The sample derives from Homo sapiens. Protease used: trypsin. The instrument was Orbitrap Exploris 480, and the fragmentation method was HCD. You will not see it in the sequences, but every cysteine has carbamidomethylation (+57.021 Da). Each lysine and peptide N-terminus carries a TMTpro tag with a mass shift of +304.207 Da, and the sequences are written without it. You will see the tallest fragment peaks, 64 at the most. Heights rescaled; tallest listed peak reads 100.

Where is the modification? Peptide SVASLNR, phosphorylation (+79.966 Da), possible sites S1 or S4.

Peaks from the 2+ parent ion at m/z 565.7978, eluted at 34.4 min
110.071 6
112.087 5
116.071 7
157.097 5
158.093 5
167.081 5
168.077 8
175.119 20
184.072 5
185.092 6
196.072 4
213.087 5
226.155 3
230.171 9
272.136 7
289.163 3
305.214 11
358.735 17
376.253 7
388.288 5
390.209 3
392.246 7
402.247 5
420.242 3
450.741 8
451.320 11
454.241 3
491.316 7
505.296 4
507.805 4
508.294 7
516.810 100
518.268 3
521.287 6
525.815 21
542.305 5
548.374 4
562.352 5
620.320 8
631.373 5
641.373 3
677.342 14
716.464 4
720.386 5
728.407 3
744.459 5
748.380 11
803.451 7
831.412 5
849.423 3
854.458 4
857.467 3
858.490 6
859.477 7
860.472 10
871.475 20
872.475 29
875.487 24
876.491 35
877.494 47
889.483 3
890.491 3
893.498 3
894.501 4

The observation of b1 at 392.246, b2 at 491.316 and b3 at 562.352 is consistent with S4 and inconsistent with S1. The peptide is SVAS[Phospho]LNR; the site is S4.

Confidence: 0.99
Explained peaks: 175.12 -> y1, 289.16 -> y2, 402.25 -> y3, 392.25 -> b1, 491.32 -> b2, 562.35 -> b3, 158.09 -> y1-NH3, 272.14 -> y2-NH3, 542.31 -> y5-H3PO4, 641.37 -> y6-H3PO4, 631.37 -> b4-H3PO4, 744.46 -> b5-H3PO4, 516.81 -> prec-H3PO4++, 112.09 -> immonium R-NH3, 305.21 -> tag ion